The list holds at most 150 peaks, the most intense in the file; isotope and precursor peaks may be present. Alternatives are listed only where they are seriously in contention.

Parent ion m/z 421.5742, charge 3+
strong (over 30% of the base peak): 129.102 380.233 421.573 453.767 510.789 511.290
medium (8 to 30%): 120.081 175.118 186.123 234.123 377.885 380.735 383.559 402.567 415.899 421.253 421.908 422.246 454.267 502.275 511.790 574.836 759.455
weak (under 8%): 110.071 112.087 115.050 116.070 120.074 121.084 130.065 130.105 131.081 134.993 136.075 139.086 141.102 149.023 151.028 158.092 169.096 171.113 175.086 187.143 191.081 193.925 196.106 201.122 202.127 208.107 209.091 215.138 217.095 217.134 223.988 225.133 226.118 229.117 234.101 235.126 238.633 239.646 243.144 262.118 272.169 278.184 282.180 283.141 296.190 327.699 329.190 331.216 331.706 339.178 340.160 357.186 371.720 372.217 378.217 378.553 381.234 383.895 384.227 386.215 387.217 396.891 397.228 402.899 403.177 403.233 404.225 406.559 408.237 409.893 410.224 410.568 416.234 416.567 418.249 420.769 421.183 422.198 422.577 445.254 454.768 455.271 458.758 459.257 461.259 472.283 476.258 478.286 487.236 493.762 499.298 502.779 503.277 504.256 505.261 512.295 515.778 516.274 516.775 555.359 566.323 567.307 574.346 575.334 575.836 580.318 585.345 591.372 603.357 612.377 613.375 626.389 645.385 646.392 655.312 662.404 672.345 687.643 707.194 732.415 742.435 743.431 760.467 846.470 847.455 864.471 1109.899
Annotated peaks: 175.12 y1 | 331.22 y2 | 478.29 y3 | 239.65 y3²⁺ | 591.37 y4 | 296.19 y4²⁺ | 662.40 y5 | 331.71 y5²⁺ | 759.46 y6 | 380.23 y6²⁺ | 453.77 y7²⁺ | 510.79 y8²⁺ | 574.84 y9²⁺ | 383.56 y9³⁺ | 402.57 y10³⁺ | 115.05 b2 | 243.14 b3 | 357.19 b4 | 504.26 b5 | 672.35 b7 | 158.09 y1-NH3 | 461.26 y3-NH3 | 574.35 y4-NH3 | 645.39 y5-NH3 | 742.44 y6-NH3 | 371.72 y6-NH3²⁺ | 445.25 y7-NH3²⁺ | 502.28 y8-NH3²⁺ | 566.32 y9-NH3²⁺ | 225.13 b3-H2O | 226.12 b3-NH3 | 339.18 b4-H2O | 340.16 b4-NH3 | 655.31 b7-NH3 | 329.19 a4 | 476.26 a5 | 415.90 precursor-NH3³⁺ | 421.57 precursor³⁺ | 141.10 internal-PA-CO | 169.10 internal-PA | 186.12 internal-GK | 234.12 internal-NF-CO | 262.12 internal-NF | 282.18 internal-PAI | 585.35 internal-PAIFR | 112.09 imm R-NH3 | 120.08 imm F | 121.08 imm F+i | 235.13 internal-NF-CO+i | 380.74 y6²⁺+i | 381.23 y6²⁺+2i | 383.90 y9³⁺+i | 384.23 y9³⁺+2i | 402.90 y10³⁺+i | 403.23 y10³⁺+2i | 416.23 precursor-NH3³⁺+i | 416.57 precursor-NH3³⁺+2i | 421.91 precursor³⁺+i | 422.25 precursor³⁺+2i | 422.58 precursor³⁺+3i | 454.27 y7²⁺+i | 454.77 y7²⁺+2i | 455.27 y7²⁺+3i | 502.78 y8-NH3²⁺+i | 503.28 y8-NH3²⁺+2i | 505.26 b5+i | 511.29 y8²⁺+i | 511.79 y8²⁺+2i | 512.30 y8²⁺+3i | 575.33 y9²⁺+i | 575.84 y9²⁺+2i | 646.39 y5-NH3+i
Proposed sequence: GGKNFPAIFRR - very high, 99%
Chemical formula: C58H91N19O13
Calculated monoisotopic mass: 1261.7044 Da
Intensity explained: 75%
Backbone bonds with an ion: 10 of 10
From protein: tRNA (guanine-N(7)-)-methyltransferase (METTL1, Q9UBP6)
Protein positions: 248-258
Neutral mass: 1261.701 Da
Residues whose order the peaks leave open: none

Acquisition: The sample material stems from Homo sapiens. The fragments were produced by HCD.